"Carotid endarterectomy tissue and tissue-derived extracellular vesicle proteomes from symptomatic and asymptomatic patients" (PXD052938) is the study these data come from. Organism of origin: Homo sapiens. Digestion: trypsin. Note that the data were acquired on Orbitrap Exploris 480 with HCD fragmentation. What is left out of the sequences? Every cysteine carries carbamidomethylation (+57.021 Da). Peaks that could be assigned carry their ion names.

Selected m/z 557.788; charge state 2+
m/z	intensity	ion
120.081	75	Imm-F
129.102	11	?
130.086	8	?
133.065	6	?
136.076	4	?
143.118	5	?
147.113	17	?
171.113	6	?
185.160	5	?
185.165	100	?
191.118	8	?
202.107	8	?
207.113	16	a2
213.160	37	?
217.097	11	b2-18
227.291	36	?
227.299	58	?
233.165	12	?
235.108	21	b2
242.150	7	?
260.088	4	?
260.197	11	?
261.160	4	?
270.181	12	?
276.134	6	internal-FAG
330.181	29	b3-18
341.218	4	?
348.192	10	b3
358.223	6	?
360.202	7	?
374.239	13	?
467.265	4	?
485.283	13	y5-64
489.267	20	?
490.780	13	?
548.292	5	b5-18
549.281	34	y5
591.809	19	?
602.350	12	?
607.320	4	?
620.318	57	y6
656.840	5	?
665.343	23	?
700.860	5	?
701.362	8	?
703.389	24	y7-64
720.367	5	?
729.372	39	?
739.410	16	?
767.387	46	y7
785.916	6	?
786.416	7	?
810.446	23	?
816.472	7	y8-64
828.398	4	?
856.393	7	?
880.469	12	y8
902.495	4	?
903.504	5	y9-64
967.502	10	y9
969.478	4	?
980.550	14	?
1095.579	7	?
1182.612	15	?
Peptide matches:
1) FSLFAGGM[Oxidation]LR (near certain, 99%)
Mods: oxidation on M8
Monoisotopic mass: 1113.5641 Da
Explained intensity: 37%
Bonds covered: 5 of 9
Organism: Homo sapiens
Precursor neutral mass: 1113.561 Da
Order not fixed by the main ion series: G6-R10